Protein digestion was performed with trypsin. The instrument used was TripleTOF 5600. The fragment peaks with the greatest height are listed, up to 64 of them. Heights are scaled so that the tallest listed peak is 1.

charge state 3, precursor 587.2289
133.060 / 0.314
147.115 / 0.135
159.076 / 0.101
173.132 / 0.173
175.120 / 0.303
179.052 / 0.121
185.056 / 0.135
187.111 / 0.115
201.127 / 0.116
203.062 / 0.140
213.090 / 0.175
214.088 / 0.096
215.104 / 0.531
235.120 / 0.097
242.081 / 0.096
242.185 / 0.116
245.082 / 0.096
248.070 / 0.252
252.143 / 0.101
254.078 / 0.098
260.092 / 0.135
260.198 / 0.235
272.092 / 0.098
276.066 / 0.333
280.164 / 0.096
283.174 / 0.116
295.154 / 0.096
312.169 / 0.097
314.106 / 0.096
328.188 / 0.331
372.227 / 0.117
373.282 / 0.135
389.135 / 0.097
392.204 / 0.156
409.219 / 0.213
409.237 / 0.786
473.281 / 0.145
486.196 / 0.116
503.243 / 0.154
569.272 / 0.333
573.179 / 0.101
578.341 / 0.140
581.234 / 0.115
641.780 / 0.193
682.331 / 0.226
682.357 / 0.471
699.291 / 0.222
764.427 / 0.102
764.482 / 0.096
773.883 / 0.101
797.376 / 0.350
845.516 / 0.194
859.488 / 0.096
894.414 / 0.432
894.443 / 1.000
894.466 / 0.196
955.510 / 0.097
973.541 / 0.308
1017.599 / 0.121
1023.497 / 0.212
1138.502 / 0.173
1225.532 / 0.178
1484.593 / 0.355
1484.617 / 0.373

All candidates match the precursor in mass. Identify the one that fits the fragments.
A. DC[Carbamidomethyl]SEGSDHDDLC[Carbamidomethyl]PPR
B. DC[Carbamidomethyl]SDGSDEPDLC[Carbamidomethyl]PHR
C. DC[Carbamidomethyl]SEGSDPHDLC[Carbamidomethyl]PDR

Candidate B.

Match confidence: secure, 99%
Ions assigned:
175.120  y1
248.070  a2
276.066  b2
295.154  y2-NH3
389.135  GSDE internal
392.204  y3-NH3
409.237  y3
503.243  y8-H2O++
569.272  y4
581.234  precursor-H2O+++
641.780  y11++
682.357  y5
699.291  y12++
797.376  y6
894.443  y7
1138.502  y9
1225.532  y10
1484.617  y13